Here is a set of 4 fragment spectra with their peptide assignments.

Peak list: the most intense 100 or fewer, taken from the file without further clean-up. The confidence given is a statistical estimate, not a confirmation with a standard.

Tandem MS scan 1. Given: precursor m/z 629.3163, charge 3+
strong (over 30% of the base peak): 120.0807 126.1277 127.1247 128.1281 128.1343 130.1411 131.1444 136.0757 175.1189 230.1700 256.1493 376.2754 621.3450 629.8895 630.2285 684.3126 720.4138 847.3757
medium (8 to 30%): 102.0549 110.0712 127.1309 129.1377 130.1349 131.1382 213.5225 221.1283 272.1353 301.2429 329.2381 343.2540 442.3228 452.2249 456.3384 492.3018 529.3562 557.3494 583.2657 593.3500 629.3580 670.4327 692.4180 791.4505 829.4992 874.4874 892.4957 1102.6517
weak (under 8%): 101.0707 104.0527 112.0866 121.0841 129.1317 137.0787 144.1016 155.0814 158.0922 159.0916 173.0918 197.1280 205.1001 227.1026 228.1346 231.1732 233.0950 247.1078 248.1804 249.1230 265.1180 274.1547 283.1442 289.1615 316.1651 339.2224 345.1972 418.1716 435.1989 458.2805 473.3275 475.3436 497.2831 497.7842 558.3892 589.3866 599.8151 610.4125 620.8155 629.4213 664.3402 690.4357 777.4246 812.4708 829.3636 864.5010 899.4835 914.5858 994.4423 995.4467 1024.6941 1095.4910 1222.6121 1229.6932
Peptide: [+229.1629]-VYEVATFYTMYNR
Confidence: very strong, 99%
Formula: C85[13C]4H129N18[15N]O24S
Monoisotopic mass: 1884.9283 Da
Share of listed intensity explained: 66%
Observed mass: 1884.927 Da
Annotation: 175.1189 -> y1; 289.1615 -> y2; 452.2249 -> y3; 583.2657 -> y4; 684.3126 -> y5; 847.3757 -> y6; 994.4423 -> y7; 1095.4910 -> y8; 329.2381 -> b1; 492.3018 -> b2; 621.3450 -> b3; 720.4138 -> b4; 791.4505 -> b5; 892.4957 -> b6; 158.0922 -> y1-NH3; 272.1353 -> y2-NH3; 435.1989 -> y3-NH3; 829.3636 -> y6-H2O; 874.4874 -> b6-H2O; 301.2429 -> a1; 593.3500 -> a3; 692.4180 -> a4; 864.5010 -> a6; 155.0814 -> internal-AT-H2O; 173.0918 -> internal-AT; 205.1001 -> internal-TM-CO; 221.1283 -> internal-TF-CO; 233.0950 -> internal-TM; 247.1078 -> internal-YT-H2O; 249.1230 -> internal-TF; 265.1180 -> internal-YT; 102.0549 -> immonium E; 104.0527 -> immonium M; 112.0866 -> immonium R-NH3; 120.0807 -> immonium F; 136.0757 -> immonium Y; 230.1700 -> intact tag; 126.1277 -> tag reporter; 127.1247 -> tag reporter; 127.1309 -> tag reporter; 128.1281 -> tag reporter; 128.1343 -> tag reporter; 129.1317 -> tag reporter; 129.1377 -> tag reporter; 130.1349 -> tag reporter; 130.1411 -> tag reporter; 131.1382 -> tag reporter; 131.1444 -> tag reporter; 121.0841 -> immonium F iso1; 137.0787 -> immonium Y iso1; 231.1732 -> intact tag iso1; 995.4467 -> y7 iso1

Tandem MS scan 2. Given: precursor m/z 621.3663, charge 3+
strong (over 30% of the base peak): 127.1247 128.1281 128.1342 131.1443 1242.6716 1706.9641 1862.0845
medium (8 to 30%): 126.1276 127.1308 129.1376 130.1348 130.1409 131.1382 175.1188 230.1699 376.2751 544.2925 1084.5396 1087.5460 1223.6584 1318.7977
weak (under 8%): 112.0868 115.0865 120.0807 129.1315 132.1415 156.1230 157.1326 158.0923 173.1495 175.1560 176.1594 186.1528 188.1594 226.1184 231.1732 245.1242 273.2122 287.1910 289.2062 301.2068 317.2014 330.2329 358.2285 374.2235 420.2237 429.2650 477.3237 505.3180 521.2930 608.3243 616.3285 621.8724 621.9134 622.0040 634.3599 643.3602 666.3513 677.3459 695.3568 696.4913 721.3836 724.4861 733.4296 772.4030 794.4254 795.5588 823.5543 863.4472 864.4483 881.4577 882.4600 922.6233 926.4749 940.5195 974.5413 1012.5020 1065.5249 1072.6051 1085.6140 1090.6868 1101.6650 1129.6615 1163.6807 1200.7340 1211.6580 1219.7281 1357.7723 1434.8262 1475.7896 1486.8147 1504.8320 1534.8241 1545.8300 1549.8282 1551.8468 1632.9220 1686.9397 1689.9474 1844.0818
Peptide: [+229.1629]-GAADVEK[+229.1629]VEEK[+229.1629]
Confidence: strong, 90%
Formula: C73[13C]12H143N16[15N]3O26
Monoisotopic mass: 1861.0765 Da
Share of listed intensity explained: 58%
Observed mass: 1861.077 Da
Annotation: 376.2751 -> y1; 505.3180 -> y2; 634.3599 -> y3; 733.4296 -> y4; 1090.6868 -> y5; 1219.7281 -> y6; 1318.7977 -> y7; 287.1910 -> b1; 358.2285 -> b2; 429.2650 -> b3; 544.2925 -> b4; 643.3602 -> b5; 772.4030 -> b6; 1129.6615 -> b7; 1357.7723 -> b9; 1486.8147 -> b10; 330.2329 -> a2; 1101.6650 -> a7; 1862.0845 -> precursor; 230.1699 -> intact tag; 126.1276 -> tag reporter; 127.1247 -> tag reporter; 127.1308 -> tag reporter; 128.1281 -> tag reporter; 128.1342 -> tag reporter; 129.1315 -> tag reporter; 129.1376 -> tag reporter; 130.1348 -> tag reporter; 130.1409 -> tag reporter; 131.1382 -> tag reporter; 131.1443 -> tag reporter; 132.1415 -> tag reporter iso1; 231.1732 -> intact tag iso1

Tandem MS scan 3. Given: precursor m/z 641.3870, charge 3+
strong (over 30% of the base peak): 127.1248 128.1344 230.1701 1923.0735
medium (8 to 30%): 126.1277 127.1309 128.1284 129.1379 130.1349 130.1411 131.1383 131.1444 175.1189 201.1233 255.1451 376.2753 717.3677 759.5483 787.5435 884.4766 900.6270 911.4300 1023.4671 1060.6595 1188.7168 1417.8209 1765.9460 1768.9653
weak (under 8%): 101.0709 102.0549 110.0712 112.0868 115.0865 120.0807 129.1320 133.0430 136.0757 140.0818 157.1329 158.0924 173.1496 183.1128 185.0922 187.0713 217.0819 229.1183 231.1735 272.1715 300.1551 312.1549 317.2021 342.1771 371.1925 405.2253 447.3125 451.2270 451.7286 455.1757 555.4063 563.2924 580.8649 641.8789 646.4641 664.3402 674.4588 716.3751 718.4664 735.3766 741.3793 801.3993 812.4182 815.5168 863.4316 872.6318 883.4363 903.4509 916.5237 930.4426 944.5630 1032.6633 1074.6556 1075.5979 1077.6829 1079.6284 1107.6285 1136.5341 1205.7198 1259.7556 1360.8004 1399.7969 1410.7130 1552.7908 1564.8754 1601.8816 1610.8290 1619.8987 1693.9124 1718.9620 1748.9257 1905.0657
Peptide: [+229.1629]-K[+229.1629]MPEYPTLQK[+229.1629]
Confidence: strong, 90%
Formula: C80[13C]12H151N16[15N]3O22S
Monoisotopic mass: 1921.1315 Da
Share of listed intensity explained: 47%
Observed mass: 1921.139 Da
Annotation: 376.2753 -> y1; 718.4664 -> b2; 815.5168 -> b3; 944.5630 -> b4; 1107.6285 -> b5; 1079.6284 -> a5; 101.0709 -> immonium Q; 102.0549 -> immonium E; 136.0757 -> immonium Y; 230.1701 -> intact tag; 126.1277 -> tag reporter; 127.1248 -> tag reporter; 127.1309 -> tag reporter; 128.1284 -> tag reporter; 128.1344 -> tag reporter; 129.1320 -> tag reporter; 129.1379 -> tag reporter; 130.1349 -> tag reporter; 130.1411 -> tag reporter; 131.1383 -> tag reporter; 131.1444 -> tag reporter; 231.1735 -> intact tag iso1

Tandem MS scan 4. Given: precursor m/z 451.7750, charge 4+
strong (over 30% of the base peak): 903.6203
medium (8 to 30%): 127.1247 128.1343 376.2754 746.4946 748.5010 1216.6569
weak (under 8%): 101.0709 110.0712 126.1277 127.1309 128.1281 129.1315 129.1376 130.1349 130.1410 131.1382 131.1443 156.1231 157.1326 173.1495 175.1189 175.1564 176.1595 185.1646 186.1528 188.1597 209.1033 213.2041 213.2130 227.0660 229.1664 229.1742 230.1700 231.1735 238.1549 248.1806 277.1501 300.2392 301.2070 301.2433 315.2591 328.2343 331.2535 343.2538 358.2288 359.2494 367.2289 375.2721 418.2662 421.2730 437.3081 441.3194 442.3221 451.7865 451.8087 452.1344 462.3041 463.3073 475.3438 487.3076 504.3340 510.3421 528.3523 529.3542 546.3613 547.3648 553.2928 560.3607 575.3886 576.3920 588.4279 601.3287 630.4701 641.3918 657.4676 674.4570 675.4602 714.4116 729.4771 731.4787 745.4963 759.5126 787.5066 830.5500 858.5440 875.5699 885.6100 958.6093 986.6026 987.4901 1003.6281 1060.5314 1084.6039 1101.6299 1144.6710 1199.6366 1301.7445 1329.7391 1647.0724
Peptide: [+229.1629]-AK[+229.1629]EAQDDLVK[+229.1629]
Confidence: very strong, 99%
Formula: C71[13C]12H141N16[15N]3O24
Monoisotopic mass: 1803.0710 Da
Share of listed intensity explained: 40%
Observed mass: 1803.071 Da
Annotation: 376.2754 -> y1; 475.3438 -> y2; 588.4279 -> y3; 301.2070 -> b1; 787.5066 -> b3; 858.5440 -> b4; 986.6026 -> b5; 1101.6299 -> b6; 1216.6569 -> b7; 1329.7391 -> b8; 359.2494 -> y1-NH3; 1084.6039 -> b6-NH3; 1199.6366 -> b7-NH3; 630.4701 -> a2; 759.5126 -> a3; 830.5500 -> a4; 958.6093 -> a5; 1301.7445 -> a8; 101.0709 -> immonium Q; 230.1700 -> intact tag; 126.1277 -> tag reporter; 127.1247 -> tag reporter; 127.1309 -> tag reporter; 128.1281 -> tag reporter; 128.1343 -> tag reporter; 129.1315 -> tag reporter; 129.1376 -> tag reporter; 130.1349 -> tag reporter; 130.1410 -> tag reporter; 131.1382 -> tag reporter; 131.1443 -> tag reporter; 231.1735 -> intact tag iso1

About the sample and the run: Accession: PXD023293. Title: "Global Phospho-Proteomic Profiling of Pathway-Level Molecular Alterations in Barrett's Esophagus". The biological source of the sample is Homo sapiens. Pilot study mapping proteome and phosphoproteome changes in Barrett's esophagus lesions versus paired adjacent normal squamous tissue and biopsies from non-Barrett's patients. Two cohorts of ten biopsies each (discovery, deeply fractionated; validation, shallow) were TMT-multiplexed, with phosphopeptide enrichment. Enzymatic digestion was performed using trypsin. The peptides were measured on Q Exactive HF-X. Fragment peaks have been charge-reduced to 1+ wherever their charge could be determined.